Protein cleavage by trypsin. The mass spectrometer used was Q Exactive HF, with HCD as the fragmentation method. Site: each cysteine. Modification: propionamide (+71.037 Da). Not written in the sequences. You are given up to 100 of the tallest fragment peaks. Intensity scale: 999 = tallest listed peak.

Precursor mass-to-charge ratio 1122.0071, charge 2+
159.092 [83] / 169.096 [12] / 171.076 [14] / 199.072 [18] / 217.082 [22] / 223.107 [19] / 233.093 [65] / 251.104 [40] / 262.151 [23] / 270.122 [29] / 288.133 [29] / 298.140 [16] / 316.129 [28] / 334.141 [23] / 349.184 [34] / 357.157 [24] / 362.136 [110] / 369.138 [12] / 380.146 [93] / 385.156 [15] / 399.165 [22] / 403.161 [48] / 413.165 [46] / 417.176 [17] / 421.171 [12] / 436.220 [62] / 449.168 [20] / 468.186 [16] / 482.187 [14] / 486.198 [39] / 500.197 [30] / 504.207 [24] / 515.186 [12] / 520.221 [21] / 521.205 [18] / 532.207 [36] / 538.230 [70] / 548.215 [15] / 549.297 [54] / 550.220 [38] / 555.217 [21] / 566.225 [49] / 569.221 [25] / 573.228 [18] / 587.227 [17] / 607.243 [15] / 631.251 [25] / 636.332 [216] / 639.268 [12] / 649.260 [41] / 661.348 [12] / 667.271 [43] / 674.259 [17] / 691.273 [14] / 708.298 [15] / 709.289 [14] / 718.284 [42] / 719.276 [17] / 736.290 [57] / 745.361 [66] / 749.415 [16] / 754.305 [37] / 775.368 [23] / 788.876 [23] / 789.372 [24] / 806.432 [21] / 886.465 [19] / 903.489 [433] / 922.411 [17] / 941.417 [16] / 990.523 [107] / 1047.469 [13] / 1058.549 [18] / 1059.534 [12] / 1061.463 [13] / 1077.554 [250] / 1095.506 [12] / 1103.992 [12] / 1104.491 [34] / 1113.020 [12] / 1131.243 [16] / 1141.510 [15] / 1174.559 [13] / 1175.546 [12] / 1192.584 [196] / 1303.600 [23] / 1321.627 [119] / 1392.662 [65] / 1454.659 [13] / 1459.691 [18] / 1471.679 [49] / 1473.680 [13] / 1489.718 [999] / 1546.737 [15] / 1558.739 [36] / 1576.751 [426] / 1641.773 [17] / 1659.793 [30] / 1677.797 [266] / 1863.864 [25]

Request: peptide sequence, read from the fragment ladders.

Taking the precursor at m/z 1122.0071 with its charge of 2+, we get a neutral mass of 2242.000 Da.

y ladder (C-terminus first), start = water + proton (19.018):
y2 262.151: +243.133 = a gap (could be D + K, or R + S, in either order)
y3 349.184: +87.033 = S
y4 436.220: +87.036 = S
y5 549.297: +113.077 = L/I
y6 636.332: +87.035 = S
y7 749.415: +113.083 = L/I
y8 806.432: +57.017 = G
y9 903.489: +97.057 = P
y10 990.523: +87.034 = S
y11 1077.554: +87.031 = S
y12 1192.584: +115.030 = D
y13 1321.627: +129.043 = E
y14 1392.662: +71.035 = A
y15 1489.718: +97.056 = P
y16 1576.751: +87.033 = S
y17 1677.797: +101.046 = T
y18 1863.864: +186.067 = W
From the last y ion up to MH+: 379.14 = a gap that this step does not resolve

For the b series, read from the N-terminus and start from a proton (1.007):
b2 251.104: +250.097 = a gap (could be S + Y, in either order)
b3 380.146: +129.042 = E
b4 566.225: +186.079 = W
b5 667.271: +101.046 = T
b6 754.305: +87.034 = S

That gives [250.097 Da]EWTSPAEDSSPGLSLSS[243.133 Da]; these steps do not settle the rest. L = Leu or Ile.

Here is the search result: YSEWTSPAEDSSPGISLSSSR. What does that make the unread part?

- YS: calculated 250.095, observed 250.097
- SR: calculated 243.133, observed 243.133
Whole peptide: calculated 2242.003 Da, measured 2242.000.

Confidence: almost certain, 99%
Identified fragments:
159.092  immonium W
169.096  int(PA)
199.072  int(SE-H2O)
217.082  int(SE)
223.107  a2
233.093  b2-H2O
251.104  b2
262.151  y2
270.122  int(WT-H2O)
288.133  int(WT)
298.140  int(PAE)
316.129  int(EW)
349.184  y3
362.136  b3-H2O
380.146  b3
399.165  int(EWT-H2O)
403.161  int(SEW)
413.165  int(PAED)
417.176  int(EWT)
436.220  y4
500.197  int(PAEDS)
504.207  int(SEWT)
538.230  a4
548.215  b4-H2O
549.297  y5
566.225  b4
636.332  y6
649.260  b5-H2O
667.271  b5
736.290  b6-H2O
745.361  y15^2
749.415  y7
754.305  b6
788.876  y16^2
789.372  y16^2 iso1
806.432  y8
886.465  y9-NH3
903.489  y9
990.523  y10
1059.534  y11-H2O
1077.554  y11
1174.559  y12-H2O
1175.546  y12-NH3
1192.584  y12
1321.627  y13
1392.662  y14
1489.718  y15
1558.739  y16-H2O
1576.751  y16
1659.793  y17-H2O
1677.797  y17
1863.864  y18